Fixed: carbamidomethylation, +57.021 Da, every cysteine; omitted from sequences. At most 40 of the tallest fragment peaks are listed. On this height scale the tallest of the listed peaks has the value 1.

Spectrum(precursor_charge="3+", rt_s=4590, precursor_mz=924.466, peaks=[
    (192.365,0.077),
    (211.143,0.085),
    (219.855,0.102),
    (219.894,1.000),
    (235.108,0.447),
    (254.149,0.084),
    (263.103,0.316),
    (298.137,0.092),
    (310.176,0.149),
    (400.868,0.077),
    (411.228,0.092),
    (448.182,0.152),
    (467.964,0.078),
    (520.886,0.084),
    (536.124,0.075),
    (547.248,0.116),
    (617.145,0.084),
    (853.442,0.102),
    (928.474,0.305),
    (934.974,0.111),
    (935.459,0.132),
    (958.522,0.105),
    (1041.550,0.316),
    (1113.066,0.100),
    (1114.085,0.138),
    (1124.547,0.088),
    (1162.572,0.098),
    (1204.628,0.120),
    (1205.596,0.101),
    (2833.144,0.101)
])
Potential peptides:
#1 DFGQVEVKPEMIGHYLGEFALTYK	90%
Monoisotopic mass: 2770.3676 Da
Intensity explained: 51%
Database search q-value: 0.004
Protein: 40S ribosomal protein S15 (RpS15, Q7JZW2)
Matched peaks: a2 at 235.108; y9 at 1041.550; b2 at 263.103; y8 at 928.474; b4 at 448.182; y2 at 310.176; y10 at 1204.628; b5 at 547.248; y16^2 at 934.974; y7-H2O at 853.442; y19^2 at 1113.066; y3 at 411.228; b20^2 at 1124.547; y4-NH3^2 at 254.149

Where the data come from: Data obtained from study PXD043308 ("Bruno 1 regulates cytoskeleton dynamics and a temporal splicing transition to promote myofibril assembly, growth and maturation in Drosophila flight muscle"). Sample: Drosophila melanogaster. Conditions of this sample: material: flight muscle. Proteolysis: trypsin. The mass spectrometer used was Q Exactive HF, with HCD as the fragmentation method.